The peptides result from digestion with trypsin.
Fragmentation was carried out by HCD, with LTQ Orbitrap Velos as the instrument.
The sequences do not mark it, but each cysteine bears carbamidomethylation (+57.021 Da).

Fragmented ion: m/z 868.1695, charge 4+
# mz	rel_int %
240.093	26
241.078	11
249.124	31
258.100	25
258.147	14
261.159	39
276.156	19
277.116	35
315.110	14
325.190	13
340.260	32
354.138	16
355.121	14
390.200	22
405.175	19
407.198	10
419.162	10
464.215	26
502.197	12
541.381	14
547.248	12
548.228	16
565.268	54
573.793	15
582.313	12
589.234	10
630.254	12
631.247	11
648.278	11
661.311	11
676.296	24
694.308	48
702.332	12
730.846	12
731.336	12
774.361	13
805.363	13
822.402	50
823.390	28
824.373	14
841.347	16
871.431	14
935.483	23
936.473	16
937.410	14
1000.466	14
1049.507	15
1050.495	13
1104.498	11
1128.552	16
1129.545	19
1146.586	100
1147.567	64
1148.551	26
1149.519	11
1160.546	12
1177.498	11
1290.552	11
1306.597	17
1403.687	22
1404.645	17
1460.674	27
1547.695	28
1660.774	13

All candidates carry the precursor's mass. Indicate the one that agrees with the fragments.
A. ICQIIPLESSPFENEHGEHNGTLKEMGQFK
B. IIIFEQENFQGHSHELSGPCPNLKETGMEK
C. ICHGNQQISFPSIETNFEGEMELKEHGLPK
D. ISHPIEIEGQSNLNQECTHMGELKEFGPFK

B = IIIFEQENFQGHSHELSGPCPNLKETGMEK. How many b and y ions does each candidate match? 0 for A, 19 for B, 1 for C and 0 for D.

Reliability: 99%
Assigned peaks: internal FE-CO = 249.12; y(2)-H2O = 258.15; internal IF = 261.16; y(2) = 276.16; internal FE = 277.12; internal GPC = 315.11; b(3) = 340.26; internal SHE = 354.14; internal IFE = 390.20; internal FEQ = 405.18; y(3) = 407.20; y(4) = 464.22; y(5)-H2O = 547.25; y(5)-NH3 = 548.23; y(5) = 565.27; y(10) 2+ = 573.79; y(6)-H2O = 676.30; y(6) = 694.31; y(12) 2+ = 702.33; y(13) 2+ = 730.85; y(14) 2+ = 774.36; y(7)-NH3 = 805.36; y(7) = 822.40; y(8) = 935.48; y(20) 2+ = 1104.50; y(10)-H2O = 1128.55; y(10)-NH3 = 1129.55; y(10) = 1146.59; y(11) = 1306.60; y(12) = 1403.69; y(13) = 1460.67; y(14) = 1547.70; y(15) = 1660.77